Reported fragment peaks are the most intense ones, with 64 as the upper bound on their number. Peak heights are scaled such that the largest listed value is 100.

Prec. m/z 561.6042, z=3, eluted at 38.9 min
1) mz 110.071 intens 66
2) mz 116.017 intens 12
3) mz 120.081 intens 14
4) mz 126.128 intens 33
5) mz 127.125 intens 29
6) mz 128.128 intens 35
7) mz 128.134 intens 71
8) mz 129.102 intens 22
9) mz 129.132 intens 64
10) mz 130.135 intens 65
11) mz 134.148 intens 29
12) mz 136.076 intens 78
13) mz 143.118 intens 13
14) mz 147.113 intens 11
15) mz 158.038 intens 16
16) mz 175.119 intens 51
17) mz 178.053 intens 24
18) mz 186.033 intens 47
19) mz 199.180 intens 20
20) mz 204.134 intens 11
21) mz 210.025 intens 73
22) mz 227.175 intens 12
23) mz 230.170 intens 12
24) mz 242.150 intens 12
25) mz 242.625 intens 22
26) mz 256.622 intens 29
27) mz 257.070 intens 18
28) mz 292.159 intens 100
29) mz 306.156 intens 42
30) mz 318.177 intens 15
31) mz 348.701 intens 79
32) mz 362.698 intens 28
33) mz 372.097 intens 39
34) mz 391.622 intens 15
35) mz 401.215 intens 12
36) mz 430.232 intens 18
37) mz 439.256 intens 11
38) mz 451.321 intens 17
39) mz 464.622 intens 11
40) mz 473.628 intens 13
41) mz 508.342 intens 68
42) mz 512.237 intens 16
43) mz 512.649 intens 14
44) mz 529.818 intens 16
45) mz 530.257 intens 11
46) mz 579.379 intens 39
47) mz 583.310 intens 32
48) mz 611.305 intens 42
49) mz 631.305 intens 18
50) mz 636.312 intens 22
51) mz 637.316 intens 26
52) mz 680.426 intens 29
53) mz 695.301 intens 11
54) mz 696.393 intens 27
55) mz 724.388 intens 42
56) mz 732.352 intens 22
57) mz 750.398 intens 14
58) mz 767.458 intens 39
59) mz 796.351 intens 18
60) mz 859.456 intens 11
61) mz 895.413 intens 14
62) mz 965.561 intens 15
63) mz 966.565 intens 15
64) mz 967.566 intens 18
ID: HRW(diox)VIYTTEM(ox)NGK [highly likely]
Mods: dioxidation on W3 and oxidation on M10
Calculated monoisotopic mass: 1681.7882 Da
Mass error: +1.5 ppm
Intensity explained: 30%
Cleavages seen: 8 of 12
Protein: NADH dehydrogenase [ubiquinone] 1 alpha subcomplex subunit 12 (Ndufa12, Q7TMF3)
Location: 59-71
Explained peaks:
1) mz 110.071 intens 66 = imm. H
2) mz 116.017 intens 12 = unknown
3) mz 120.081 intens 14 = unknown
4) mz 126.128 intens 33 = unknown
5) mz 127.125 intens 29 = unknown
6) mz 128.128 intens 35 = unknown
7) mz 128.134 intens 71 = unknown
8) mz 129.102 intens 22 = y1-H2O
9) mz 129.132 intens 64 = unknown
10) mz 130.135 intens 65 = unknown
11) mz 134.148 intens 29 = unknown
12) mz 136.076 intens 78 = imm. Y
13) mz 143.118 intens 13 = unknown
14) mz 147.113 intens 11 = y1
15) mz 158.038 intens 16 = unknown
16) mz 175.119 intens 51 = unknown
17) mz 178.053 intens 24 = unknown
18) mz 186.033 intens 47 = unknown
19) mz 199.180 intens 20 = unknown
20) mz 204.134 intens 11 = y2
21) mz 210.025 intens 73 = unknown
22) mz 227.175 intens 12 = unknown
23) mz 230.170 intens 12 = unknown
24) mz 242.150 intens 12 = unknown
25) mz 242.625 intens 22 = unknown
26) mz 256.622 intens 29 = b3++
27) mz 257.070 intens 18 = unknown
28) mz 292.159 intens 100 = unknown
29) mz 306.156 intens 42 = b4++
30) mz 318.177 intens 15 = y3
31) mz 348.701 intens 79 = unknown
32) mz 362.698 intens 28 = b5++
33) mz 372.097 intens 39 = unknown
34) mz 391.622 intens 15 = unknown
35) mz 401.215 intens 12 = y4-CH4SO
36) mz 430.232 intens 18 = unknown
37) mz 439.256 intens 11 = unknown
38) mz 451.321 intens 17 = unknown
39) mz 464.622 intens 11 = unknown
40) mz 473.628 intens 13 = unknown
41) mz 508.342 intens 68 = unknown
42) mz 512.237 intens 16 = b3
43) mz 512.649 intens 14 = unknown
44) mz 529.818 intens 16 = unknown
45) mz 530.257 intens 11 = y5-CH4SO
46) mz 579.379 intens 39 = unknown
47) mz 583.310 intens 32 = a4
48) mz 611.305 intens 42 = b4
49) mz 631.305 intens 18 = y6-CH4SO
50) mz 636.312 intens 22 = unknown
51) mz 637.316 intens 26 = unknown
52) mz 680.426 intens 29 = unknown
53) mz 695.301 intens 11 = y6
54) mz 696.393 intens 27 = a5
55) mz 724.388 intens 42 = b5
56) mz 732.352 intens 22 = y7-CH4SO
57) mz 750.398 intens 14 = unknown
58) mz 767.458 intens 39 = unknown
59) mz 796.351 intens 18 = y7
60) mz 859.456 intens 11 = unknown
61) mz 895.413 intens 14 = y8-CH4SO
62) mz 965.561 intens 15 = unknown
63) mz 966.565 intens 15 = unknown
64) mz 967.566 intens 18 = unknown

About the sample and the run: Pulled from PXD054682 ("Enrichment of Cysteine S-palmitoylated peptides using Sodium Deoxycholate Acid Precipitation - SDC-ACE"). Species listed for the study: Acyrthosiphon pisum and Mus musculus. The study introduces SDC-ACE, an enrichment method for S-palmitoylated peptides based on their co-precipitation with sodium deoxycholate under acidic conditions. It is applied to mouse brain, to six mouse tissues compared by TMTpro labelling, and to brains of diabetic db/db mice versus wild type. For digestion, trypsin was used. The spectra were recorded with HCD fragmentation.